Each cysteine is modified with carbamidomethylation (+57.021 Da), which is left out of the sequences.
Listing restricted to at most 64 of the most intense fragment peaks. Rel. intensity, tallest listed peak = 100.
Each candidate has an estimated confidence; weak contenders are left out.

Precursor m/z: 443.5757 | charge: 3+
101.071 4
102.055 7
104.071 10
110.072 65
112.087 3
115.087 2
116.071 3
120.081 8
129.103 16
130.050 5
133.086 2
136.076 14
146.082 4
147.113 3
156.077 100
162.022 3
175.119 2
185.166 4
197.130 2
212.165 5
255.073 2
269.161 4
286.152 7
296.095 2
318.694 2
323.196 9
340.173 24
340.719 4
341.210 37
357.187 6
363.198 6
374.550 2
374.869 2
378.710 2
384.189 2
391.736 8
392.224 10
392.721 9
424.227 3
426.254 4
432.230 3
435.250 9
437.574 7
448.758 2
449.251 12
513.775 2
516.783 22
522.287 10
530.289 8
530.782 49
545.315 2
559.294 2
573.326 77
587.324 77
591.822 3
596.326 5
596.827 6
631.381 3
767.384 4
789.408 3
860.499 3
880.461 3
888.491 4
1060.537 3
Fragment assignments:
ion	m/z
y(1)	156.077
b(10)^2	587.324
Imm-H	110.072
b(9)^2	530.782
Imm-Y	136.076
b(8)^2	449.251
y(9)^2	522.287
b(2)	286.152
p-H2O^3	437.574
a(1)	102.055
b(6)^2	357.187
b(1)	130.050
y(2)	269.161
b(7)-NH3	767.384
b(8)-NH3	880.461
Imm-R-NH3	112.087
y(3)	432.230
y(10)-NH3^2	591.822
y(9)-NH3^2	513.775
y(4)	545.315
Possible peptides:
1. [Acetyl]-SRPSSRAIYLH (prob. 99%)
Modifications: acetylation on the N-terminus; Elemental formula: C58H93N19O17; Precursor error: +4.2 ppm; Intensity explained: 53%; Source protein: Epidermal growth factor receptor kinase substrate 8-like protein 3 (EPS8L3, Q8TE67); Location: 2-12; Protein's organism: Homo sapiens

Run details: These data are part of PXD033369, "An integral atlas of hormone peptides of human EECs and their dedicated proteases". The material is from Homo sapiens. The sample: genotype: wild type. The peptides under study were measured in the absence of a protease digestion step. Instrument used: Orbitrap Exploris 480.